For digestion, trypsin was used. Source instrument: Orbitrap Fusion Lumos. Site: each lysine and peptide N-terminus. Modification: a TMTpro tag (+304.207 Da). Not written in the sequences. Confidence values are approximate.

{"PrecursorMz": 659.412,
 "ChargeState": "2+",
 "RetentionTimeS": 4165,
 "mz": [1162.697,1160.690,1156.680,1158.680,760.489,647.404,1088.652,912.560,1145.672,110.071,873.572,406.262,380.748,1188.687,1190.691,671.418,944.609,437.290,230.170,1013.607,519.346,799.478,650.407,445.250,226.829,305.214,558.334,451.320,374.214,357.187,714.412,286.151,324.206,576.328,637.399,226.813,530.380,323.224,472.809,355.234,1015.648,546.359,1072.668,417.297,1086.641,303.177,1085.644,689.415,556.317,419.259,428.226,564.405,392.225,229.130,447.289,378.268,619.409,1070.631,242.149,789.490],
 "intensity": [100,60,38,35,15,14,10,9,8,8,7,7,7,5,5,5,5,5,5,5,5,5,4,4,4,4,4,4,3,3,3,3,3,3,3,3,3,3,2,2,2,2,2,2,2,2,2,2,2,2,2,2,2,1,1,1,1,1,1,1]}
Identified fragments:
303.177: y3 +GAR
374.214: y4 +A
445.250: y5 +A
558.334: y6 +L
671.418: y7 +L
799.478: y8 +Q
912.560: y9 +L
406.262: b1 +T
519.346: b2 +L
647.404: b3 +Q
760.489: b4 +L
873.572: b5 +L
944.609: b6 +A
1015.648: b7 +A
1072.668: b8 +G
229.130: y2-NH3
286.151: y3-NH3
357.187: y4-NH3
428.226: y5-NH3
378.268: a1
619.409: a3
650.407: parent-H2O++
355.234: internal LQL
305.214: tag ion
Candidate: TLQLLAAGAR, 0.99
Modifications: only the fixed ones | Molecular formula: C52[13C]7H105N15[15N]2O16 | Monoisotopic mass: 1316.8101 Da | Matched intensity: 25% | Measured neutral mass: 1316.809 Da | Order not fixed by the main ion series: A9-R10